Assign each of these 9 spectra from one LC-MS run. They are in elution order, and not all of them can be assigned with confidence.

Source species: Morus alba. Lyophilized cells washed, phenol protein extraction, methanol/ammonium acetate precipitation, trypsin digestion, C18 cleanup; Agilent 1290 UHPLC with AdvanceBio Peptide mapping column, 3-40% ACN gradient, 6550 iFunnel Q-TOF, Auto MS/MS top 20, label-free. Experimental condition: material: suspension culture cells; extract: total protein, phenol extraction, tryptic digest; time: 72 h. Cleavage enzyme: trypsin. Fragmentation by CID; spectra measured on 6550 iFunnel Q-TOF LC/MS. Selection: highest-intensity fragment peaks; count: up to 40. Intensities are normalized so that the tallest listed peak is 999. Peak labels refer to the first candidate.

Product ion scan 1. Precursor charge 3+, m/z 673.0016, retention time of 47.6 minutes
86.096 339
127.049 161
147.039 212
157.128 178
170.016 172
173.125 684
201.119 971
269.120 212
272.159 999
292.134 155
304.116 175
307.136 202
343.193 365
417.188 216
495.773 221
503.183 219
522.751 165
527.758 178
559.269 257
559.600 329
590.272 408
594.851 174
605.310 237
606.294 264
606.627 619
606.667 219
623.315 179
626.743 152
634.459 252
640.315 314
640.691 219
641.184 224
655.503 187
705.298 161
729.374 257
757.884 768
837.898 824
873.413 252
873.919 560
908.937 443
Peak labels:
86.096,imm. L/I
272.159,b3
590.272,y5
606.294,y17+++
705.298,y6
729.374,y13++
757.884,y14++
837.898,y15++
873.413,y16++
908.937,y17++
Candidate sequences:
  SLAAC(+57.02)GDVPVTIKDPGC(+57.02)TR | 90%
Bond coverage: 7 of 18 | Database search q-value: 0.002

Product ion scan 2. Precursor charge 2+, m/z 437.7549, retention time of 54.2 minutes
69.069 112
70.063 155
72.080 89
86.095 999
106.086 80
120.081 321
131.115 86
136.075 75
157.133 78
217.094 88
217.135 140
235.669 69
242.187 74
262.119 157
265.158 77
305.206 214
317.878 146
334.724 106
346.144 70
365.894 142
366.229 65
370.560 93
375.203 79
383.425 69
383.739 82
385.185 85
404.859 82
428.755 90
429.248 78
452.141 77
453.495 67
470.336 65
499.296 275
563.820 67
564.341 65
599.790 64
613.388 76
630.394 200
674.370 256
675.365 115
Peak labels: -
Candidate sequences: unidentified

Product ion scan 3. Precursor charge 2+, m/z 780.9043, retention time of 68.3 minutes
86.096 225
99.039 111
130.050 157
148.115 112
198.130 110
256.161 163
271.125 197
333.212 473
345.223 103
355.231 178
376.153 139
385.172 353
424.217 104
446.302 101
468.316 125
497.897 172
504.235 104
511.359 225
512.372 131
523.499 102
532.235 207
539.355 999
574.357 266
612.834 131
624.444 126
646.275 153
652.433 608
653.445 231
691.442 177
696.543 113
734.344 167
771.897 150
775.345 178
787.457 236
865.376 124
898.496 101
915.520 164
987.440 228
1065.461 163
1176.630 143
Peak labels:
86.096,imm. L/I
271.125,b2
333.212,y3
385.172,b3
446.302,y4
532.235,b4
574.357,y6
646.275,b5
771.897,parent-H2O++
787.457,y8
898.496,y9-NH3
915.520,y9
987.440,b8
1176.630,y11
Candidate sequences:
  (+27.99)-IENFNQNVGALSVK | 90%
Bond coverage: 8 of 13 | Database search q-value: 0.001

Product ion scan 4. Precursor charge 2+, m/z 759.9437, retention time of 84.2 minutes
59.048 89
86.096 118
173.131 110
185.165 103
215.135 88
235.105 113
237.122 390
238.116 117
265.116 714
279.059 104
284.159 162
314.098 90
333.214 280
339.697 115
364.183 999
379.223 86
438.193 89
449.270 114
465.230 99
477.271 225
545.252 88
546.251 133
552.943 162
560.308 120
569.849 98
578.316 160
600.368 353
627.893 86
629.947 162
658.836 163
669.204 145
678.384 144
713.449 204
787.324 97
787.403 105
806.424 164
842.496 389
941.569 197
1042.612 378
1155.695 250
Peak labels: -
Candidate sequences: no peptide assigned

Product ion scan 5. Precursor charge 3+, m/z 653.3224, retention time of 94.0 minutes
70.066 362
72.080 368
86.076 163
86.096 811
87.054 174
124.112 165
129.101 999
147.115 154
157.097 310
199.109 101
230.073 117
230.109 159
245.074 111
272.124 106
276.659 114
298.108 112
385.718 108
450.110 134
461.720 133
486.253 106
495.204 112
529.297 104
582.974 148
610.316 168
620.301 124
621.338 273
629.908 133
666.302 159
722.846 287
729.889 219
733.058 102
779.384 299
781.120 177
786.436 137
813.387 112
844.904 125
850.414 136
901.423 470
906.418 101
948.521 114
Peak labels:
70.066,imm. P
72.080,imm. V
86.096,imm. L/I
87.054,imm. N
129.101,a2
147.115,y1
157.097,b2
245.074,DE internal
272.124,b3
621.338,y5
666.302,y11++
722.846,y12++
779.384,y13++
901.423,y15++
Candidate sequences:
  GVDELLC(+57.02)ISVNDPFVMK with a sodium ion in place of a proton (+21.982 Da) (unlocalised) | 40%

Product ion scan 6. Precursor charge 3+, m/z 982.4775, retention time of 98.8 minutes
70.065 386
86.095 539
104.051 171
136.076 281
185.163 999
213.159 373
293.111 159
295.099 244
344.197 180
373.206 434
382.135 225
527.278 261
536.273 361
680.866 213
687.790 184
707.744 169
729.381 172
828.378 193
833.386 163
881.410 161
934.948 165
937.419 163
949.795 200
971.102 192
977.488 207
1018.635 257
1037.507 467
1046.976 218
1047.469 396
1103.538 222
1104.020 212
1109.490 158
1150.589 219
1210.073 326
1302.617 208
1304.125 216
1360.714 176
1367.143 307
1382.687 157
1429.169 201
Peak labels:
70.065,imm. P
86.095,imm. L/I
104.051,imm. M
136.076,imm. Y
185.163,a2
213.159,b2
344.197,VIM internal
373.206,y3
527.278,b5
536.273,y4
680.866,y12++
729.381,y13-H2O++
937.419,y16-NH3++
1037.507,y9
1046.976,y18++
1047.469,y18++ isotope
1103.538,y19++
1150.589,y10
1210.073,y21++
1302.617,y23++
1360.714,y12
1367.143,y24++
Candidate sequences:
  VIENANVIMATYEDPLLGDVMVYPEK + a sodium ion in place of a proton (+21.982 Da) (site open) | 40%

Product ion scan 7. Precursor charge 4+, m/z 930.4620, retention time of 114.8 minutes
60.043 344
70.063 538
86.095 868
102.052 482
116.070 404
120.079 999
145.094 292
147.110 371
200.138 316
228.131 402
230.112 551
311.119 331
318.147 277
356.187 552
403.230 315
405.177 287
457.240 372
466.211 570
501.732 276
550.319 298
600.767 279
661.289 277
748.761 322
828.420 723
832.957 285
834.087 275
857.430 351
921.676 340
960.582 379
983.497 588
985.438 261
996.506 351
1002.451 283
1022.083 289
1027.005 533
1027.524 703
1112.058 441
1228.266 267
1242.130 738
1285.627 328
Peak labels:
60.043,imm. S
70.063,imm. P
86.095,imm. L/I
120.079,imm. F
200.138,a2
228.131,b2
230.112,QT internal
318.147,TCL internal
356.187,b3
405.177,SPYG internal
457.240,b4
828.420,y23+++
832.957,y16++
857.430,y24+++
983.497,y18++
985.438,b9-NH3
1002.451,b9
1027.005,y19++
1112.058,y21++
1242.130,y23++
1285.627,y24++
Candidate sequences:
  NIQTCLEEAFSPYGISDWNSVFWAPHPGGAAIIK | 90%
Bond coverage: 10 of 33 | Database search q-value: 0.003

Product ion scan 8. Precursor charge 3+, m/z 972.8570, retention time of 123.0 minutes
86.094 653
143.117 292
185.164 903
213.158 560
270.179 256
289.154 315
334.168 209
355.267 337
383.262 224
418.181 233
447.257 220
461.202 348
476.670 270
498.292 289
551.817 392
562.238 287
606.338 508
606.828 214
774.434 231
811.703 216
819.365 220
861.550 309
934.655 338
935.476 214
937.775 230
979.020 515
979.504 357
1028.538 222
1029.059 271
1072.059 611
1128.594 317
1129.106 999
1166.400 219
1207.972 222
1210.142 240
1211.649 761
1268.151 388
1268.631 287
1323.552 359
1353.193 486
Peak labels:
86.094,imm. L/I
185.164,a2
213.158,b2
270.179,b3
355.267,a4
383.262,b4
498.292,b5
606.338,y10++
774.434,b7
979.020,y17++
1028.538,y18++
1072.059,y19++
1128.594,y20++
1210.142,y21++
1211.649,y10
Candidate sequences:
  LVGIDYLSVAAFN(+0.98)DLIPSHLVFLENR | 80%

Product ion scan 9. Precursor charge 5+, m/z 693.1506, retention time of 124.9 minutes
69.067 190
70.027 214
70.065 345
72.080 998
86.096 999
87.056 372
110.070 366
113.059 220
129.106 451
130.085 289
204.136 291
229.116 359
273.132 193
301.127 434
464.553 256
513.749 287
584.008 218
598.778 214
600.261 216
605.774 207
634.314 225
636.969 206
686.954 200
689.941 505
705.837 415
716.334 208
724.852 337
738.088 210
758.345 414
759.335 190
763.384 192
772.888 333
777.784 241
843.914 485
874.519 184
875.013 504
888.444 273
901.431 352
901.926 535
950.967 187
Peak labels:
70.065,imm. P
72.080,imm. V
86.096,imm. L/I
87.056,imm. N
110.070,imm. H
130.085,y1-NH3
204.136,y2
229.116,DL internal
273.132,a2
301.127,b2
716.334,b13-NH3++
724.852,b13++
758.345,b7
772.888,b14-NH3++
843.914,y15++
888.444,b16++
901.431,y16++
901.926,y16++ isotope
950.967,y17++
Candidate sequences:
  HYADLSAKPFFNGLVDYIISGPVVAM(+15.99)VWEGK with a sodium ion in place of a proton (+21.982 Da); the site is not settled | 30%